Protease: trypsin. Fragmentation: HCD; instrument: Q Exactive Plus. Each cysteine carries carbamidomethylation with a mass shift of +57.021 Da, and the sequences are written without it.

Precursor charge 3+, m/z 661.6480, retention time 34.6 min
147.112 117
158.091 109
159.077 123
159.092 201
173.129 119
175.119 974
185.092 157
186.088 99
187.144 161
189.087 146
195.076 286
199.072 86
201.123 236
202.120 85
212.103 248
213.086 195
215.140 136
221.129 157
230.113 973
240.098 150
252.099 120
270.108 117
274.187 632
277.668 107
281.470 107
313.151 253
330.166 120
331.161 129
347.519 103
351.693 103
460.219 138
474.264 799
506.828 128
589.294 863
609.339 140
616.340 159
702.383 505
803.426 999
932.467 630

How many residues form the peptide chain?
Residue count: 17.

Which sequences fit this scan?
TQTFSEQTQETIDAEVR
Confidence: 99%
Other contenders: -

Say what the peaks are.
158.091: y1-NH3
175.119: y1
187.144: int. TI-CO
202.120: y3 2+
212.103: b2-H2O
213.086: b2-NH3
215.140: int. TI
230.113: b2
274.187: y2
313.151: b3-H2O
330.166: int. TID
331.161: b3
351.693: y6 2+
460.219: b4-H2O
474.264: y4
589.294: y5
702.383: y6
803.426: y7
932.467: y8

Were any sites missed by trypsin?
None present.

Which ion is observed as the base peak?
The identity of the m/z 803.426 peak is y7: the last 7 residues (TIDAEVR), charge 1+.